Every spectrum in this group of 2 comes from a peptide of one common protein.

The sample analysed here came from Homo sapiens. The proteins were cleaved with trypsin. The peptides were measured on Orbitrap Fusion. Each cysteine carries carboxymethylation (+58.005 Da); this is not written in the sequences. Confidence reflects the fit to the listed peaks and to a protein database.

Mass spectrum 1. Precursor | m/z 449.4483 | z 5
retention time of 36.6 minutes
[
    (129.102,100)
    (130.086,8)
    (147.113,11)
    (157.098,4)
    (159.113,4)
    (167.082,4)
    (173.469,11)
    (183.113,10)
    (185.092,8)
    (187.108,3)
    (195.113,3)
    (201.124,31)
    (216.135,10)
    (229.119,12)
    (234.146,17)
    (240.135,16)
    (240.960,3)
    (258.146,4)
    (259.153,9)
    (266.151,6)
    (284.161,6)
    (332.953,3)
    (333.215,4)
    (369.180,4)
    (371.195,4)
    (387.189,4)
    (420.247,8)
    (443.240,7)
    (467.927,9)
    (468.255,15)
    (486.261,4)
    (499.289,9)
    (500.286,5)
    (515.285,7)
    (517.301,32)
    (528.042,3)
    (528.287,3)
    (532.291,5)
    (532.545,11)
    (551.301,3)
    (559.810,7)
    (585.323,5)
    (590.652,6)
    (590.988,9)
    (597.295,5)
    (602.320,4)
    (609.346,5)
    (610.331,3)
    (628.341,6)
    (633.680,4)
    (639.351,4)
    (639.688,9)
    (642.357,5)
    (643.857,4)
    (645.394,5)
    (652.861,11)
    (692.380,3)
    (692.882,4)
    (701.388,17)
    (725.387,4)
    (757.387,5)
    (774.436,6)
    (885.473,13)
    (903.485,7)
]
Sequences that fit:
- VEVKEEKPSVSKEEKPSVSK: 0.99
Matched peaks:
- 129.102: y(1)-H2O+
- 130.086: y(1)-NH3+
- 147.113: y(1)+
- 157.098: internal PS-CO
- 159.113: internal SV-CO
- 167.082: internal PS-H2O
- 185.092: internal PS
- 187.108: internal SV
- 201.124: a(2)+
- 216.135: y(2)-H2O+
- 229.119: b(2)+
- 234.146: y(2)+
- 240.135: internal KE-H2O
- 258.146: internal KE
- 259.153: y(5)++
- 284.161: b(5)-H2O++
- 333.215: y(3)+
- 369.180: internal KEE-H2O
- 371.195: internal PSVS
- 387.189: internal KEE
- 420.247: y(4)+
- 443.240: y(8)-H2O++
- 467.927: y(13)+++
- 486.261: internal EVKE
- 499.289: y(5)-H2O+
- 515.285: internal KEEK
- 517.301: y(5)+
- 551.301: y(10)-NH3++
- 559.810: y(10)++
- 585.323: b(5)+
- 609.346: y(11)++
- 639.351: y(17)+++
- 639.688: y(17)+++ iso1
- 643.857: y(12)-H2O++
- 645.394: y(6)+
- 652.861: y(12)++
- 692.380: y(13)-H2O++
- 692.882: y(13)-NH3++
- 701.388: y(13)++
- 774.436: y(7)+
- 885.473: y(8)-H2O+
- 903.485: y(8)+

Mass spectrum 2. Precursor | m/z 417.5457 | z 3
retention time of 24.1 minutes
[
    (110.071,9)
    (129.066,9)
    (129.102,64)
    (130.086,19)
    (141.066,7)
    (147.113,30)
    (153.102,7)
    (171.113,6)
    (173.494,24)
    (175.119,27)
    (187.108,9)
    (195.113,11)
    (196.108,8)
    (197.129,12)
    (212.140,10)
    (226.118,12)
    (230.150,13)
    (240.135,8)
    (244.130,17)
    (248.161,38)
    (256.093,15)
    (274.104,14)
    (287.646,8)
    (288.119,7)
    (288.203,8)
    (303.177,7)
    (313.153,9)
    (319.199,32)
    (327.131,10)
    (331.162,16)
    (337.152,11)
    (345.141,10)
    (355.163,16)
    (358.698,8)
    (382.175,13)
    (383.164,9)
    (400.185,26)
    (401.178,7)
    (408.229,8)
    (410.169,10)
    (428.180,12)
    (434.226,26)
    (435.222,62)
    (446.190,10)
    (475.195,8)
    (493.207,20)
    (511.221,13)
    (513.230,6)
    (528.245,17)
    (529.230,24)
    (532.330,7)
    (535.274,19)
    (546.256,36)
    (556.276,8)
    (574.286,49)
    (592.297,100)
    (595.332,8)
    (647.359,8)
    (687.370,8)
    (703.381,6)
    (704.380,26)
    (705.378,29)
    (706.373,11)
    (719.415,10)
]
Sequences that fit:
- KDSSQLGTDATK: 0.99
Matched peaks:
- 129.102: y(1)-H2O+
- 130.086: y(1)-NH3+
- 147.113: y(1)+
- 171.113: internal LG
- 226.118: b(2)-H2O+
- 230.150: y(2)-H2O+
- 244.130: b(2)+
- 248.161: y(2)+
- 256.093: internal GTD-H2O
- 274.104: internal GTD
- 287.646: y(6)-H2O++
- 288.119: internal TDA
- 313.153: b(3)-H2O+
- 319.199: y(3)+
- 331.162: b(3)+
- 345.141: internal GTDA
- 400.185: b(4)-H2O+
- 434.226: y(4)+
- 528.245: b(5)-H2O+
- 529.230: b(5)-NH3+
- 535.274: y(5)+
- 546.256: b(5)+
- 574.286: y(6)-H2O+
- 592.297: y(6)+
- 687.370: y(7)-H2O+
- 705.378: y(7)+

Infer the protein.
Band 4.1-like protein 2 (EPB41L2, O43491).

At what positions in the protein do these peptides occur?
KDSSQLGTDATK (13-24), VEVKEEKPSVSKEEKPSVSK (141-160).

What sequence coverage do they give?
Residues covered: 32; residues in the protein: 1005; coverage: 3%.